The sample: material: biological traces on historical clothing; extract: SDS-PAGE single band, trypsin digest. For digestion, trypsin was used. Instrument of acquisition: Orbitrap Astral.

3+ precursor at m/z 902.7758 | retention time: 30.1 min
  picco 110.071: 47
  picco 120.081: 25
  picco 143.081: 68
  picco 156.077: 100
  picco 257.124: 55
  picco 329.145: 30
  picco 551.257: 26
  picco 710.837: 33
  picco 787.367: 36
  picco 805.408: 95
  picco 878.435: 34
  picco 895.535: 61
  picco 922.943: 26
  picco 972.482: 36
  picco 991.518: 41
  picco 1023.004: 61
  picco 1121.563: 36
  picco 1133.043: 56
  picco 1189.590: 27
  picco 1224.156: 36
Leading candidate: AAADLGYTVTVAHDAC(+57.02)ATLPLEFDGK [good, 90%]
Calculated monoisotopic mass: 2705.3007 Da; Precursor mass error: +1.8 ppm; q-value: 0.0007; Residues the ladder does not order: A3-D4, G6-Y7, T10-A12, H13-L19, P20-K26
Peak assignments:
immonium H 110.07
immonium F 120.08
b2 143.08
b4 329.15
y14^2 787.37
y7 805.41
y17^2 922.94
y18^2 972.48
y19^2 1023.00
y21^2 1133.04
y22^2 1189.59